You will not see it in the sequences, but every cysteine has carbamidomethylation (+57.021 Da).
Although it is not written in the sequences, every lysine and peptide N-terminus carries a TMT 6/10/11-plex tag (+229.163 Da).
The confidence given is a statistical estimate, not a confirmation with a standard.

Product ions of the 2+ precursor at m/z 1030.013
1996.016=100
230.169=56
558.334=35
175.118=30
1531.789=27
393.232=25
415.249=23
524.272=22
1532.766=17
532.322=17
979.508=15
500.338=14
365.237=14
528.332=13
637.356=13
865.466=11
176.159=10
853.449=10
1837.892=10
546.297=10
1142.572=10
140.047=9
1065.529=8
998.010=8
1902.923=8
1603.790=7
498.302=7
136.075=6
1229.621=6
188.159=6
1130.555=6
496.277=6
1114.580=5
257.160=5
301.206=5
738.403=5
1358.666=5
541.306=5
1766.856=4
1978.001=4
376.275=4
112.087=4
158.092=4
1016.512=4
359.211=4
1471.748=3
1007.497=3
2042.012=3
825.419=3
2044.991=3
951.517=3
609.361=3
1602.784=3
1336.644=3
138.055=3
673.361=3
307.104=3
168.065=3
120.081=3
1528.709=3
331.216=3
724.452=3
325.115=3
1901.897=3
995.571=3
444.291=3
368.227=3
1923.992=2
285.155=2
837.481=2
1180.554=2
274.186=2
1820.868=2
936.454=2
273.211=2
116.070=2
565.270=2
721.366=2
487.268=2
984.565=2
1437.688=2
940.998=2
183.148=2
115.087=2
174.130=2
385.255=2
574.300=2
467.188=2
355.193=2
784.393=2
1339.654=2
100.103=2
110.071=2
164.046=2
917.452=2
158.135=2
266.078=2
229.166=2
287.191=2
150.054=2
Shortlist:
- YMLEVNYPM[Oxidation]DNGIVR | medium, 70%
- YMLEVNYP[Oxidation]MDNGIVR | very low, 25%
Protein match: Uncharacterized protein (NEMVEDRAFT_v1g186733, A7S7W1) | Residues: 66-80
Interpreted peaks for the first candidate: 112.09 [imm. R-NH3], 136.08 [imm. Y], 158.09 [y1-NH3], 175.12 [y1], 230.17 [whole tag], 257.16 [y2-NH3], 274.19 [y2], 285.16 [int NGI], 365.24 [a1], 393.23 [b1], 444.29 [y4], 496.28 [a2], 524.27 [b2], 541.31 [y5-NH3], 558.33 [y5], 609.36 [a3], 637.36 [b3], 673.36 [y6], 853.45 [y8-CH4SO], 865.47 [b5], 917.45 [y8], 951.52 [a6], 979.51 [b6], 998.01 [parent-CH4SO^2], 1016.51 [y9-CH4SO], 1114.58 [a7], 1130.56 [y10-CH4SO], 1142.57 [b7], 1229.62 [y11-CH4SO], 1358.67 [y12-CH4SO], 1437.69 [b10-CH4SO], 1471.75 [y13-CH4SO], 1602.78 [y14-CH4SO]

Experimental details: Sample origin: Nematostella vectensis. Sample details: material: decellularized mesoglea (extracellular matrix). The peptides come from proteins digested with trypsin. The mass spectrometer was Q Exactive.